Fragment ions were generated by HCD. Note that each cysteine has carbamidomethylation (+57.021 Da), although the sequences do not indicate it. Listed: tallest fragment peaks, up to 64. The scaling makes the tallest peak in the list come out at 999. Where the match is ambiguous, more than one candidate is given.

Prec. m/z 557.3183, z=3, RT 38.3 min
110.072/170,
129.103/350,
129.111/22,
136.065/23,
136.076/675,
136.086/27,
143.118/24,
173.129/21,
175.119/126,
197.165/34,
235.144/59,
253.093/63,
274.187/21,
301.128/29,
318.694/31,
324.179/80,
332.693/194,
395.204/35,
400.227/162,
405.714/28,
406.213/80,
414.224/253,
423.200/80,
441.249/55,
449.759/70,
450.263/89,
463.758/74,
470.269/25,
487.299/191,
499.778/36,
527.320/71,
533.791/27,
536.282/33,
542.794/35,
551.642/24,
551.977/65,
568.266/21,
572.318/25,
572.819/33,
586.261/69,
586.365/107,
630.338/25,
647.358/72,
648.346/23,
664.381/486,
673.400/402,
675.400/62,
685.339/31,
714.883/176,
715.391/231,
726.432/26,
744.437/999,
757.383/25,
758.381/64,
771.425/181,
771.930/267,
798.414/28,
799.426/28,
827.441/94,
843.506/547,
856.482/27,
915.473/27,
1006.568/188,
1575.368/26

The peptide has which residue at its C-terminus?
That is arginine (R).

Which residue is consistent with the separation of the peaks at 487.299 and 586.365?
The separation is 99.066, consistent with valine (V) at residue mass 99.068.

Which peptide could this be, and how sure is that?
- KLGIDHYVASVNVVR	very high, 99%

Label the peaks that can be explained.
110.072 -> imm. H, 136.076 -> imm. Y, 175.119 -> y1, 253.093 -> int(DH), 274.187 -> y2, 301.128 -> int(HY), 324.179 -> b6-NH3^2, 332.693 -> b6^2, 405.714 -> b7-NH3^2, 414.224 -> b7^2, 423.200 -> int(GIDH), 463.758 -> b8^2, 470.269 -> y4-NH3, 487.299 -> y4, 527.320 -> b5, 533.791 -> b10-H2O^2, 542.794 -> b10^2, 551.642 -> precursor-NH3^3, 572.318 -> y10^2, 572.819 -> y10^2+i, 586.365 -> y5, 647.358 -> b6-NH3, 664.381 -> b6, 673.400 -> y6, 714.883 -> y13^2, 715.391 -> y13^2+i, 726.432 -> y7-H2O, 744.437 -> y7, 771.425 -> y14^2, 771.930 -> y14^2+i, 827.441 -> b7, 843.506 -> y8, 1006.568 -> y9

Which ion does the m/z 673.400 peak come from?
The identity of the m/z 673.400 peak is y6: the last 6 residues (SVNVVR), charge 1+.

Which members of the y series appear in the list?
y1, y2, y4, y5, y6, y7, y8, y9, y10, y13 and y14.

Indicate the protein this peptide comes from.
Rho GTPase-activating protein 36 (ARHGAP36, Q6ZRI8), residues 402 to 416.

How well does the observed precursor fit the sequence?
+1.2 ppm, based on a calculated m/z of 557.3177.